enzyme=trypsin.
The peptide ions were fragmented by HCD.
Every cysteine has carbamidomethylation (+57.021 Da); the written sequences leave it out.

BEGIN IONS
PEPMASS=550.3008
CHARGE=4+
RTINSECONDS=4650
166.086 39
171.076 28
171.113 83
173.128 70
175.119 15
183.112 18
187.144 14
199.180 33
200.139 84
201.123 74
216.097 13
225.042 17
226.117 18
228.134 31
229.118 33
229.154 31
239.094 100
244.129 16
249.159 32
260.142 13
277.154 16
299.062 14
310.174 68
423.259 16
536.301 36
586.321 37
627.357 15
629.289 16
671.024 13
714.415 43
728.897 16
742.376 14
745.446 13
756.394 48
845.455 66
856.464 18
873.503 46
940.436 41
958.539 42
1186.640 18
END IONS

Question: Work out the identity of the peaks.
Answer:
* 171.113 = b2
* 310.174 = y2
* 845.455 = y6
* 714.415 = y5
* 958.539 = y7
* 586.321 = y4
* 1186.640 = y9
* 423.259 = y3
* 728.897 = y12++

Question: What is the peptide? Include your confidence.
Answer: AVQSLDKNGVDLLMKYIYK
Assignment confidence: high, 99%

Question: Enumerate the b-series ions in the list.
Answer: b2.

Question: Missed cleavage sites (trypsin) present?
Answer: The enzyme failed to cut after K7 and K15, giving a count of 2.

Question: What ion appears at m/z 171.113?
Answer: That peak, m/z 171.113, is b2: the first 2 residues (AV), charge 1+.

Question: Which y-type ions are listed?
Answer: y2, y3, y4, y5, y6, y7, y9 and y12.